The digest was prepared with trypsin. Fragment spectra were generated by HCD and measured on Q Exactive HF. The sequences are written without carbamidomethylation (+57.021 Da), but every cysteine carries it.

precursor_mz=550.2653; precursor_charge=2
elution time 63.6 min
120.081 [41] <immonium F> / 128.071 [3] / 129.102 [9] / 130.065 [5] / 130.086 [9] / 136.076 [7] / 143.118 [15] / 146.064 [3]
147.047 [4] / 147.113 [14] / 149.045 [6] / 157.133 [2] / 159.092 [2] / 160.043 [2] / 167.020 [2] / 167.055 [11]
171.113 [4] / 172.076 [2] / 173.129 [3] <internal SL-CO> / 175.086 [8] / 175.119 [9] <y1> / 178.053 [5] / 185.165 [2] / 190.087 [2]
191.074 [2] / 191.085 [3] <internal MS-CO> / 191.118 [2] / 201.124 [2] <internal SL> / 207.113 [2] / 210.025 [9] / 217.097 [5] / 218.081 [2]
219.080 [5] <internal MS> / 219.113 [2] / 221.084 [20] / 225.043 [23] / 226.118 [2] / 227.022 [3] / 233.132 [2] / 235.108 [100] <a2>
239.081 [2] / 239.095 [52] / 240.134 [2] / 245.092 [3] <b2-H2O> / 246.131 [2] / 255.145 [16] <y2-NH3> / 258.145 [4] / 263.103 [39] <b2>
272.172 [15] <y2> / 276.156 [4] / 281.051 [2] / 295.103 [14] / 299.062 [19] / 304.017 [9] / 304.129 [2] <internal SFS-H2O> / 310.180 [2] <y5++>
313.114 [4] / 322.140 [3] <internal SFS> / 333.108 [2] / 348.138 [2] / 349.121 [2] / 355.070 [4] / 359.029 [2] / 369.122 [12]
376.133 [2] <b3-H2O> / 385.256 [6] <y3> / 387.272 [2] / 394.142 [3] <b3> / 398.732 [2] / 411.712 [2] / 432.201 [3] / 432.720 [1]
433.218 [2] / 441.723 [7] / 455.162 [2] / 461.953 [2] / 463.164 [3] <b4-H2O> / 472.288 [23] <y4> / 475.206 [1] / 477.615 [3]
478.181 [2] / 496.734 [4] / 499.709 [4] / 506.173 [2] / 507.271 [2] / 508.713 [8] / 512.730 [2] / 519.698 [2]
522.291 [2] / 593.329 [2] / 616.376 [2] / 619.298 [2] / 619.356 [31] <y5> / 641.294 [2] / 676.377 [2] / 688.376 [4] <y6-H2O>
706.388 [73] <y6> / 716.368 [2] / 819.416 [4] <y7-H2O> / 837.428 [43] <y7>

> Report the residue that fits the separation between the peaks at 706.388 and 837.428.
Delta = 131.040; match: methionine (M) (residue mass 131.040).

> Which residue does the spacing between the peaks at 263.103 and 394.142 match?
The residue mass of methionine (M) is 131.040, which matches the gap of 131.039.

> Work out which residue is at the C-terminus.
Arginine, symbol R.

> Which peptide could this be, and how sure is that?
DFMSFSLPR (confidence 0.99)

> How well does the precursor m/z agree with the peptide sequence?
The theoretical value, m/z 550.2657, yields a relative error of -0.7 ppm.

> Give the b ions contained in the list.
b2 and b3.